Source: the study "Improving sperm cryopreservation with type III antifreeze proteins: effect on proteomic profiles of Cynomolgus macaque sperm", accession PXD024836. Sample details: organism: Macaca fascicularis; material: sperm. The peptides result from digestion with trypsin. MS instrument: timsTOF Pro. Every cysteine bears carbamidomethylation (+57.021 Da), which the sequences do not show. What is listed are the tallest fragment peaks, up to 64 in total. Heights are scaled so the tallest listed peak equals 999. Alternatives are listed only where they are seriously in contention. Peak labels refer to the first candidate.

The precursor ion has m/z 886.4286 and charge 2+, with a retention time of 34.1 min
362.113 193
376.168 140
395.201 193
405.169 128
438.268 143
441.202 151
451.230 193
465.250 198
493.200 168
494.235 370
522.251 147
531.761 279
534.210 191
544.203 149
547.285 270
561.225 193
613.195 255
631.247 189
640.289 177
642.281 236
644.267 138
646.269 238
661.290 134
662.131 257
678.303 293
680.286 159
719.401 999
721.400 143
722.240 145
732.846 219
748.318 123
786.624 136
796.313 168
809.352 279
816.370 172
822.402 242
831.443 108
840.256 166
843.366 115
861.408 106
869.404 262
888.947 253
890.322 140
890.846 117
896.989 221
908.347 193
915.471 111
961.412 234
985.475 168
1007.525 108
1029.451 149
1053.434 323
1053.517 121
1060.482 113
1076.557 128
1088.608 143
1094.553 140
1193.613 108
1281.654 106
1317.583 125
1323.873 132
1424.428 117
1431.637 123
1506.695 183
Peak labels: 438.268 (y(4)), 719.401 (y(7)), 1007.525 (y(9)), 1094.553 (y(10)), 1193.613 (y(11)), 678.303 (b(6)), 1431.637 (b(13)), 561.225 (b(5)-H2O)
Assignment: ENFTSVSCKPPSPPPK (strong)
Monoisotopic mass: 1770.8611 Da | Mass error: -10.4 ppm | Matched intensity: 17% | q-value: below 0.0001 | Neutral mass: 1770.843 Da | Termini: one end was not made by the enzyme